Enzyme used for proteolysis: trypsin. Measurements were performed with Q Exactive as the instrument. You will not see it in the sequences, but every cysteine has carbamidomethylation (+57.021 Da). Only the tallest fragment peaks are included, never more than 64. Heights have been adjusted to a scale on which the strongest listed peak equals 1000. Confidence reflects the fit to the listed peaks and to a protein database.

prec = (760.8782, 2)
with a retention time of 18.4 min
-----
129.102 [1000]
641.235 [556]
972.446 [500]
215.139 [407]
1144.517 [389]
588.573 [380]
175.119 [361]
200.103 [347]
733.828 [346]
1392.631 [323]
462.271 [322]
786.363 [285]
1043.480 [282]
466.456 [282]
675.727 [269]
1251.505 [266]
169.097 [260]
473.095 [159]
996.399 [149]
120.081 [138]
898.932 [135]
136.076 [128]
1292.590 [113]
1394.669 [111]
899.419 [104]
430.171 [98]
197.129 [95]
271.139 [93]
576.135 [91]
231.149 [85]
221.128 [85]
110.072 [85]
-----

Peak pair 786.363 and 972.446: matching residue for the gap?
The distance between the peaks is 186.083, which fits the residue mass of tryptophan (W), 186.079.

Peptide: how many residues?
12 amino acid residues.

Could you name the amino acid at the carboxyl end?
Arginine (R).

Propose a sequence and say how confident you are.
KTFTAWCNSHLR
Confidence: almost certain

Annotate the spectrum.
mz,ion
110.072,immonium H
120.081,immonium F
175.119,y1
786.363,y6
972.446,y7
1043.480,y8
1144.517,y9
1392.631,y11

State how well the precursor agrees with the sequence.
The error is +4.2 ppm relative to the theoretical m/z of 760.8750.

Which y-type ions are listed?
y1, y6, y7, y8, y9 and y11.